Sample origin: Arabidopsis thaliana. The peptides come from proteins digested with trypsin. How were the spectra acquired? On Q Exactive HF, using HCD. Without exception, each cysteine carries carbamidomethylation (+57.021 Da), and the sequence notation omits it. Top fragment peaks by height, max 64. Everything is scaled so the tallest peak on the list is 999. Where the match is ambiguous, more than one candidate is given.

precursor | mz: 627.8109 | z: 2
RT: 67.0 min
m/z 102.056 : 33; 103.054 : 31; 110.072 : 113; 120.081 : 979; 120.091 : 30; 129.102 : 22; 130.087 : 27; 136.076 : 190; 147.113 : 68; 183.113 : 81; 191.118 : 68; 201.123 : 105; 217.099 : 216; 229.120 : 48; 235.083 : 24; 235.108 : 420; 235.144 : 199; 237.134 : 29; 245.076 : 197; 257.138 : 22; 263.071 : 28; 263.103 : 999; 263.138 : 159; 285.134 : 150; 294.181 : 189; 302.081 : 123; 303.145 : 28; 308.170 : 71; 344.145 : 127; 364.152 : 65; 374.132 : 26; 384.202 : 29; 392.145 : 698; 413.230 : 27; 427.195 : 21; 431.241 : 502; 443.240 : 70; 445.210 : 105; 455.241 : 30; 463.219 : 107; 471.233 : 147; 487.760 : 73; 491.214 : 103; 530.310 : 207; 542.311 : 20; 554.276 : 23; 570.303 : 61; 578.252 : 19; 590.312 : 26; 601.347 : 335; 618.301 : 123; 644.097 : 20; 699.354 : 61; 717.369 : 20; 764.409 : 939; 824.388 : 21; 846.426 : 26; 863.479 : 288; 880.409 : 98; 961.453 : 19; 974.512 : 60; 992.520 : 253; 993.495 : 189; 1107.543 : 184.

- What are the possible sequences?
  FDEVYAVHFK 99%

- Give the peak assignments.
  E immonium at 102.056 | H immonium at 110.072 | F immonium at 120.081 | y(1)-H2O at 129.102 | y(1)-NH3 at 130.087 | Y immonium at 136.076 | y(1) at 147.113 | int. EV-CO at 201.123 | int. EV at 229.120 | a(2) at 235.108 | int. VY-CO at 235.144 | int. VH at 237.134 | int. DE at 245.076 | int. HF-CO at 257.138 | b(2) at 263.103 | int. VY at 263.138 | int. HF at 285.134 | y(2) at 294.181 | int. AVH at 308.170 | int. DEV at 344.145 | a(3) at 364.152 | b(3)-H2O at 374.132 | int. VHF at 384.202 | b(3) at 392.145 | y(3)-H2O at 413.230 | y(3) at 431.241 | int. AVHF at 455.241 | a(4) at 463.219 | int. YAVH at 471.233 | y(8)-H2O²⁺ at 487.760 | b(4) at 491.214 | y(4) at 530.310 | y(9)²⁺ at 554.276 | y(5) at 601.347 | y(6) at 764.409 | b(7) at 824.388 | y(7) at 863.479 | y(8)-H2O at 974.512 | y(8) at 992.520 | y(9) at 1107.543

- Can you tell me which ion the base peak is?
  Ion b(2) is the peak at m/z 263.103: the first 2 residues (FD), charge 1+.

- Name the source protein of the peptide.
  (thale cress) hypothetical protein (AT9943_LOCUS16128, A0A7G2EZL9), residues 1619 to 1628; it is shared, with other genes numbering 6.